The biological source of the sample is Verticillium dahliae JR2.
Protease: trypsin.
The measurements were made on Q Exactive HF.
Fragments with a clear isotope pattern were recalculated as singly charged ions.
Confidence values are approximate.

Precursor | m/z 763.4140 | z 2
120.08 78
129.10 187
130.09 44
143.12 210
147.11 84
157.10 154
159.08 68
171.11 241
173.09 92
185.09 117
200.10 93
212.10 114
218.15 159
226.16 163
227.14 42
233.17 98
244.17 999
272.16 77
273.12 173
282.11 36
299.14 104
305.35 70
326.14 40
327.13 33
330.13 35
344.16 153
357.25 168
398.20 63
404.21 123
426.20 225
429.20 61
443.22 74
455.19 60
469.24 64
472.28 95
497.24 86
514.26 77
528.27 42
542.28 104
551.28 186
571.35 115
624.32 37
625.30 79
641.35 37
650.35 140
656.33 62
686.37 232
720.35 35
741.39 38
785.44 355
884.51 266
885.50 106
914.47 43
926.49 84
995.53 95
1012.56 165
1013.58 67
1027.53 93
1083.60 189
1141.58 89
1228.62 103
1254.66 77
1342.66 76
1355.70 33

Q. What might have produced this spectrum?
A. VATGNAQVVDVDIPK
Confidence: confident

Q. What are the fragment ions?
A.
129.10 y1-H2O
130.09 y1-NH3
143.12 a2
147.11 y1
159.08 internal TG
171.11 b2
173.09 internal AT
200.10 internal AQ
226.16 y2-H2O
227.14 y2-NH3
244.17 y2
272.16 b3
273.12 internal TGN
330.13 internal DVD
344.16 internal ATGN
357.25 y3
426.20 b5-NH3
429.20 internal VDVD
443.22 b5
472.28 y4
497.24 b6-NH3
514.26 b6
571.35 y5
624.32 b7-H2O
625.30 b7-NH3
686.37 y6
741.39 b8
785.44 y7
884.51 y8
1012.56 y9
1083.60 y10
1254.66 y12

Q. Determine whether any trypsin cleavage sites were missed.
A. No missed cleavages.